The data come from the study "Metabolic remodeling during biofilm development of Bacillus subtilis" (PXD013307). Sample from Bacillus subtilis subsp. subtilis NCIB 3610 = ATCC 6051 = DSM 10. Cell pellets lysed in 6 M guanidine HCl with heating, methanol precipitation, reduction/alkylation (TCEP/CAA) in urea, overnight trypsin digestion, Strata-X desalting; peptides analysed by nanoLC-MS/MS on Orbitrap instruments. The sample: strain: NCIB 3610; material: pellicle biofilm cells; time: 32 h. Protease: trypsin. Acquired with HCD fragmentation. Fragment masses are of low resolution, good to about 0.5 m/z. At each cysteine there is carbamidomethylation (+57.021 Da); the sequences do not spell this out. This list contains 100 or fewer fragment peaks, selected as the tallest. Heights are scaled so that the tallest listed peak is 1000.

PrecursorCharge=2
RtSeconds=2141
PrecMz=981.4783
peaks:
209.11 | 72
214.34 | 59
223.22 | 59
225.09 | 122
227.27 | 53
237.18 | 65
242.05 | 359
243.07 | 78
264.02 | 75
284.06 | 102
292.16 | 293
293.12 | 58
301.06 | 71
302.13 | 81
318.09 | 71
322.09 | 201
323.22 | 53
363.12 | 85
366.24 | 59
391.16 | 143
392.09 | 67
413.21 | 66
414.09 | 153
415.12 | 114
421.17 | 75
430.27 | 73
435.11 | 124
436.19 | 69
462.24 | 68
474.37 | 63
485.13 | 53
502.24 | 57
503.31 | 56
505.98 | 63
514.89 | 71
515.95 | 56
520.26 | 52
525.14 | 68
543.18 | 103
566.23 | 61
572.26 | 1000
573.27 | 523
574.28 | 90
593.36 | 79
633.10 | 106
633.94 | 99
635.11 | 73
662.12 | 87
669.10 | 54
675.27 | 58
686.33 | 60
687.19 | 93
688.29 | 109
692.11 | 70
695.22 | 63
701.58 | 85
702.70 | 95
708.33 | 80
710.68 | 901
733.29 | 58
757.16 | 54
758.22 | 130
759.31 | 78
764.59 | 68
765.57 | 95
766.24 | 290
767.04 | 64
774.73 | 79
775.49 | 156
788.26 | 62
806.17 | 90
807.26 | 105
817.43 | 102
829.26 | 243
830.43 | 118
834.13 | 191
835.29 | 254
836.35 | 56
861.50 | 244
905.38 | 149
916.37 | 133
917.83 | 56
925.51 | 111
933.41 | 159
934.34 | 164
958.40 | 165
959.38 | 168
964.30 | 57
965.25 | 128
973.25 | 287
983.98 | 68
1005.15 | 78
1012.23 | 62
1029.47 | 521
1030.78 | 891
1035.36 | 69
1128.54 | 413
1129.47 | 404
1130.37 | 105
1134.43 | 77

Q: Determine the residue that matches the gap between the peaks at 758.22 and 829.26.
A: Peak-to-peak difference 71.04; matches alanine (A), residue mass 71.04.

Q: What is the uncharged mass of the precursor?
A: Subtract 1.00728 from the m/z and multiply the result by 2: 1960.942 Da.

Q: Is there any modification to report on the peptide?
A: No, none.

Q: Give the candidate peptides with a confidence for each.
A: LQGDEPGHVAEAADHIFR - 99%

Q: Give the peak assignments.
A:
322.09 → y2
435.11 → y3
572.26 → y4
687.19 → y5
758.22 → y6
829.26 → y7
958.40 → y8
1029.47 → y9
1128.54 → y10
710.68 → y13^2
242.05 → b2
414.09 → b4
543.18 → b5
933.41 → b9
225.09 → b2-NH3
525.14 → b5-H2O
916.37 → b9-NH3
905.38 → a9
759.31 → y6 13C
830.43 → y7 13C

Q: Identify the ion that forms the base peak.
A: The annotation at m/z 572.26 is y4, which stands for the last 4 residues (HIFR), charge 1+.

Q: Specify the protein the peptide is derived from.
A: Galactose-1-phosphate uridylyltransferase (galT, P39575), residues 316 to 333.

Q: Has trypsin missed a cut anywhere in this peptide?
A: No, none.